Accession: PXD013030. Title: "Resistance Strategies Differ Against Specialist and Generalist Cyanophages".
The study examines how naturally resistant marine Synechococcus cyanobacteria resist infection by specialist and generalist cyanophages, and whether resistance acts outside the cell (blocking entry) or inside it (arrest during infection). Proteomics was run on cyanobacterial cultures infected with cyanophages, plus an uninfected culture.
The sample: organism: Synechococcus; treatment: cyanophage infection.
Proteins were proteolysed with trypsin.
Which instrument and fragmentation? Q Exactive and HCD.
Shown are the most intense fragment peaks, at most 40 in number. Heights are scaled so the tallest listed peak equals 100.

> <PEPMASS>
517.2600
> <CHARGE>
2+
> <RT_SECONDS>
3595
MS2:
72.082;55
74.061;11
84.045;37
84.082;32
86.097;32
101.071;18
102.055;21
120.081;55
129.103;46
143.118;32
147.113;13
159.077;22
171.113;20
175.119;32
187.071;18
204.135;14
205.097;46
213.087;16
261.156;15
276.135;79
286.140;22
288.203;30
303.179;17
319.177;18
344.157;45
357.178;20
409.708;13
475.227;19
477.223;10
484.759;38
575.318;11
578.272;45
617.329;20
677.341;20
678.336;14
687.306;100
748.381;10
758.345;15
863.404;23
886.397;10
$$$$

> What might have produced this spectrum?
1. VADAVTAAC(cam)R (confidence 99%)

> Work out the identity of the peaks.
{"imm V": 72.082, "y5": 578.272, "y1": 175.119, "a2": 143.118, "y8": 863.404, "b3": 286.140, "b4": 357.178, "b2": 171.113, "y6": 677.341, "imm T": 74.061, "y4": 477.223, "y7": 748.381}

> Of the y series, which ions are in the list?
y1, y4, y5, y6, y7 and y8.

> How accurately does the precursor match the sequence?
The calculated value is m/z 517.2584, and the resulting error is +3.1 ppm.